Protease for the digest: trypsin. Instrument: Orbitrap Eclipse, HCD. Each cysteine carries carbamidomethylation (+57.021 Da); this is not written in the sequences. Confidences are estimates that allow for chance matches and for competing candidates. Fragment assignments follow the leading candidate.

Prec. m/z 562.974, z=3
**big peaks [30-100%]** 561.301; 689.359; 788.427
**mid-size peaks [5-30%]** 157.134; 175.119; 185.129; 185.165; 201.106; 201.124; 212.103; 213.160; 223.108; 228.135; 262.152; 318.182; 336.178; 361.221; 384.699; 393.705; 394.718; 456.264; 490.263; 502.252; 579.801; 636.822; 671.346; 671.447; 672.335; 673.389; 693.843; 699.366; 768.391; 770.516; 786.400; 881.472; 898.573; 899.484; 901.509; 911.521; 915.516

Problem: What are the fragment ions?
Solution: 175.119: y1 +R, 262.152: y2 +S, 361.221: y3 +V, 490.263: y4 +E, 561.301: y5 +A, 689.359: y6 +Q, 788.427: y7 +V, 394.718: y7^2, 901.509: y8 +L, 185.129: b2 +LA, 699.366: b7, 786.400: b8 +S, 899.484: b9 +L, 671.346: y6-H2O, 672.335: y6-NH3, 336.178: y6-H2O^2, 768.391: b8-H2O, 881.472: b9-H2O, 157.134: a2, 185.165: int(LV-CO), 201.124: int(LS), 213.160: int(LV), 228.135: int(VQ)

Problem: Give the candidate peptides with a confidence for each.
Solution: LALSEANSLVQAEVSR, probability 0.99